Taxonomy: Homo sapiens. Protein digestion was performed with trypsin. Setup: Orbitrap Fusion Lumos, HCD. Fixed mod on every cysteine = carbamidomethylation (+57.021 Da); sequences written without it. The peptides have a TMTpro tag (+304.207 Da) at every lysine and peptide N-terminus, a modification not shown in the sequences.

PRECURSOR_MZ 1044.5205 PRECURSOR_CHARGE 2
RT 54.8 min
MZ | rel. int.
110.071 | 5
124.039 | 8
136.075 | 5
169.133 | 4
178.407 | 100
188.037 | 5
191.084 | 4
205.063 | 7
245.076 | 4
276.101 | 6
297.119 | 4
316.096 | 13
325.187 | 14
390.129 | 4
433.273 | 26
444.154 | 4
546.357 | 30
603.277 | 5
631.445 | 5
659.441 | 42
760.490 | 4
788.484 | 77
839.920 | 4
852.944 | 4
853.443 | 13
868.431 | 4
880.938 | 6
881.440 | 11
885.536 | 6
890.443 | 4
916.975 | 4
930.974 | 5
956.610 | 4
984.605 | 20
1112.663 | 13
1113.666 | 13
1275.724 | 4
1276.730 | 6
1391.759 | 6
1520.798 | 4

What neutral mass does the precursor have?
Using (m/z − 1.00728) × 2, the mass is 2087.026 Da.

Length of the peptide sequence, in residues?
Length: 15 residues.

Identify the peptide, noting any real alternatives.
QLIEPVQYDEQGM[+15.9949]AF, 99%

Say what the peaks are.
* 136.08 = imm(Y)
* 205.06 = GM[+15.9949] internal
* 245.08 = DE internal
* 276.10 = GM[+15.9949]A internal
* 325.19 = PVQ internal
* 433.27 = b1
* 546.36 = b2
* 603.28 = PVQYD internal
* 631.45 = a3
* 659.44 = b3
* 760.49 = a4
* 788.48 = b4
* 885.54 = b5
* 956.61 = a6
* 984.61 = b6
* 1112.66 = b7
* 1113.67 = b7 isotope
* 1275.72 = b8

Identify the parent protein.
Small ribosomal subunit protein uS9m (MRPS9, P82933), residues 255 to 269.

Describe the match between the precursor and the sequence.
The m/z calculates to 1044.5176, so the error is +2.8 ppm.